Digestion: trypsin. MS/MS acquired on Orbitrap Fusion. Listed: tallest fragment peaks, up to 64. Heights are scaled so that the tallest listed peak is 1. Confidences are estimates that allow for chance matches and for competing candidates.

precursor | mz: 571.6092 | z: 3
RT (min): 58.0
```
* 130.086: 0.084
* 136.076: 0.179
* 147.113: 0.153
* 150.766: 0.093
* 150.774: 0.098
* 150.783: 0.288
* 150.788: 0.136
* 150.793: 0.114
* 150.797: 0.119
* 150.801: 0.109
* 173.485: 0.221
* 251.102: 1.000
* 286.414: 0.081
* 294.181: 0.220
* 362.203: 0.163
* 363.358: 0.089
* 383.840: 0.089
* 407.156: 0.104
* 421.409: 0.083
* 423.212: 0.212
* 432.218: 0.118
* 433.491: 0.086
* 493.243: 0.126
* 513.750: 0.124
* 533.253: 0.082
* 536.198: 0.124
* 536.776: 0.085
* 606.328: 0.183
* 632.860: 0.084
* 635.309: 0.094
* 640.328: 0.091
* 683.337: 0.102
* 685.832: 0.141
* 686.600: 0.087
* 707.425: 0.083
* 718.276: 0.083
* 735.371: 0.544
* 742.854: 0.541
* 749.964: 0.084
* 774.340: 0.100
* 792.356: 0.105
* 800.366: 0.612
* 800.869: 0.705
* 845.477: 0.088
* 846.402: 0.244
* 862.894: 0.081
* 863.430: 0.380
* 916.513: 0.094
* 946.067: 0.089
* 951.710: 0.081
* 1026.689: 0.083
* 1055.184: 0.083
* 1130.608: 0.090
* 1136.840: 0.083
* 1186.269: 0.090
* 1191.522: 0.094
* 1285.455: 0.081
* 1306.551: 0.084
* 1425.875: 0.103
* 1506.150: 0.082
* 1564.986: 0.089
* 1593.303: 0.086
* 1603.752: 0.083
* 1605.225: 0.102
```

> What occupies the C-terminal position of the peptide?
The residue is lysine (K).

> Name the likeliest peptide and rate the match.
IDNTSVRDEPYEFK
Chance of being right: 99%

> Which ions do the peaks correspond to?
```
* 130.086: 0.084 y1-NH3
* 136.076: 0.179 immonium Y
* 147.113: 0.153 y1
* 150.766: 0.093 ?
* 150.774: 0.098 ?
* 150.783: 0.288 ?
* 150.788: 0.136 ?
* 150.793: 0.114 ?
* 150.797: 0.119 ?
* 150.801: 0.109 ?
* 173.485: 0.221 ?
* 251.102: 1.000 ?
* 286.414: 0.081 ?
* 294.181: 0.220 y2
* 362.203: 0.163 ?
* 363.358: 0.089 ?
* 383.840: 0.089 ?
* 407.156: 0.104 ?
* 421.409: 0.083 ?
* 423.212: 0.212 ?
* 432.218: 0.118 ?
* 433.491: 0.086 ?
* 493.243: 0.126 ?
* 513.750: 0.124 ?
* 533.253: 0.082 y8-H2O++
* 536.198: 0.124 ?
* 536.776: 0.085 ?
* 606.328: 0.183 ?
* 632.860: 0.084 ?
* 635.309: 0.094 y10++
* 640.328: 0.091 ?
* 683.337: 0.102 y5
* 685.832: 0.141 y11++
* 686.600: 0.087 ?
* 707.425: 0.083 ?
* 718.276: 0.083 ?
* 735.371: 0.544 ?
* 742.854: 0.541 y12++
* 749.964: 0.084 ?
* 774.340: 0.100 ?
* 792.356: 0.105 ?
* 800.366: 0.612 y13++
* 800.869: 0.705 y13++ 13C
* 845.477: 0.088 ?
* 846.402: 0.244 ?
* 862.894: 0.081 ?
* 863.430: 0.380 ?
* 916.513: 0.094 ?
* 946.067: 0.089 ?
* 951.710: 0.081 ?
* 1026.689: 0.083 ?
* 1055.184: 0.083 ?
* 1130.608: 0.090 ?
* 1136.840: 0.083 ?
* 1186.269: 0.090 ?
* 1191.522: 0.094 ?
* 1285.455: 0.081 ?
* 1306.551: 0.084 ?
* 1425.875: 0.103 ?
* 1506.150: 0.082 ?
* 1564.986: 0.089 ?
* 1593.303: 0.086 ?
* 1603.752: 0.083 ?
* 1605.225: 0.102 ?
```